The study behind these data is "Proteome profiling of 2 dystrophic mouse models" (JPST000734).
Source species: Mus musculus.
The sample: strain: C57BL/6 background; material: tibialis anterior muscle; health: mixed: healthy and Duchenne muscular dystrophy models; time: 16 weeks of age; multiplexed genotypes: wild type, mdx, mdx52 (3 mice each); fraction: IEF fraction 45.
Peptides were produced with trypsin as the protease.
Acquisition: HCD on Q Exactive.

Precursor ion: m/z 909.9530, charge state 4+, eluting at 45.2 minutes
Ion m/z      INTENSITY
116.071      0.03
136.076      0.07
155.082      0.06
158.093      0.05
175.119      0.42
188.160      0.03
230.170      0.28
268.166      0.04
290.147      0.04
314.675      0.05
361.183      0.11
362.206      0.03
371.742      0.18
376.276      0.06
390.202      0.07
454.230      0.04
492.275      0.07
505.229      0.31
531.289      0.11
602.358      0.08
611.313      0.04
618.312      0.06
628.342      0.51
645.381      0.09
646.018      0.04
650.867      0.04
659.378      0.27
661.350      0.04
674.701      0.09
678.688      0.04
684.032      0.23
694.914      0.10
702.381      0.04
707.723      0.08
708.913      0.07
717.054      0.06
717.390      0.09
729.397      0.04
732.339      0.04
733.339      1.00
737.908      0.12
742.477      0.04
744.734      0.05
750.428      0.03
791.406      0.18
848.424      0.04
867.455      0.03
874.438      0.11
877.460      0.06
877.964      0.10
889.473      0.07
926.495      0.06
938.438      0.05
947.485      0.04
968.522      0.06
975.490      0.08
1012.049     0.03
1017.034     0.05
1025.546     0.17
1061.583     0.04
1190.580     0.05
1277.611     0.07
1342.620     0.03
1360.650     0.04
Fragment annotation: 136.076 -> immonium Y, 155.082 -> internal PG, 158.093 -> y1-NH3, 175.119 -> y1, 230.170 -> intact tag, 268.166 -> internal PGI, 290.147 -> y2, 314.675 -> y6++, 361.183 -> y3, 362.206 -> a1, 390.202 -> b1, 454.230 -> internal PGIAD, 492.275 -> b8+++, 505.229 -> b2, 531.289 -> y5, 611.313 -> y6-NH3, 618.312 -> b3, 628.342 -> y6, 646.018 -> b12+++, 684.032 -> b13+++, 717.054 -> b14+++, 717.390 -> b14+++ isotope, 729.397 -> b8-NH3++, 733.339 -> b4, 737.908 -> b8++, 742.477 -> internal DIRK(tmt), 791.406 -> y7, 874.438 -> y8-CH4SO, 938.438 -> y8, 968.522 -> b12++, 975.490 -> y9-CH4SO, 1017.034 -> b13-NH3++, 1025.546 -> b13++, 1190.580 -> y12-CH4SO, 1277.611 -> y13-CH4SO
Peptide call: (tmt)-C(cam)DIDIRK(tmt)DLYANNVM(ox)SGGTTM(ox)YPGIADR 99%
Mods: a TMT 6/10/11-plex tag on the N-terminus, carbamidomethylation on C1, a TMT 6/10/11-plex tag on K7, oxidation on M15 and oxidation on M21 | Theoretical neutral mass: 3635.7788 Da | Precursor mass error: +1.1 ppm | Intensity explained: 71% | Backbone bonds with an ion: 15 of 27 | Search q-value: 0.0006 | Species: Mus musculus | Neutral mass: 3635.783 Da